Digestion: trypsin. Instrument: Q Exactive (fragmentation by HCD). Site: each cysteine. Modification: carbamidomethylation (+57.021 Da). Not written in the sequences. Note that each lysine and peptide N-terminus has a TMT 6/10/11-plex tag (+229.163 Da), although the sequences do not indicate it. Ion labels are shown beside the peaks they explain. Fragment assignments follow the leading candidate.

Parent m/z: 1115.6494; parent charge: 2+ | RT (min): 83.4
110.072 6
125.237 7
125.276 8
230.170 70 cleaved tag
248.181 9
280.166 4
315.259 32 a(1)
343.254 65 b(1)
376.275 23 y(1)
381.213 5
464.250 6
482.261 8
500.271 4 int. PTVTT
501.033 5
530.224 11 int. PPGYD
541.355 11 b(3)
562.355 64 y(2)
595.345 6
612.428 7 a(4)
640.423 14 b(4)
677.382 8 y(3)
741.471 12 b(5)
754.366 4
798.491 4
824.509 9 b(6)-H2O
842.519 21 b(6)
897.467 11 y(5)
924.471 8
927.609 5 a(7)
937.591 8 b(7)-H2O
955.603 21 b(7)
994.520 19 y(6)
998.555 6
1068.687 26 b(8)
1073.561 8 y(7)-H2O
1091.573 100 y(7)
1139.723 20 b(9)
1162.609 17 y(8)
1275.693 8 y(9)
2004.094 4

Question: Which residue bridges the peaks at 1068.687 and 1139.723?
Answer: It works out to 71.036, which fits alanine (A) (residue mass 71.037).

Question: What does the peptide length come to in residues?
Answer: Number of residues: 16.

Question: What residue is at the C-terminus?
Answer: Lysine, written K.

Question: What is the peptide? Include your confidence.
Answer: LPTVTTILAPPGYDWK
Match confidence: 0.99

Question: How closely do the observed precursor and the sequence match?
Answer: The deviation from the calculated m/z of 1115.6480 is +1.2 ppm.

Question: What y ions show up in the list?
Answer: y1, y2, y3, y5, y6, y7, y8 and y9.

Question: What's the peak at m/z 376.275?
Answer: That peak, m/z 376.275, is y(1): the last residue (K), charge 1+.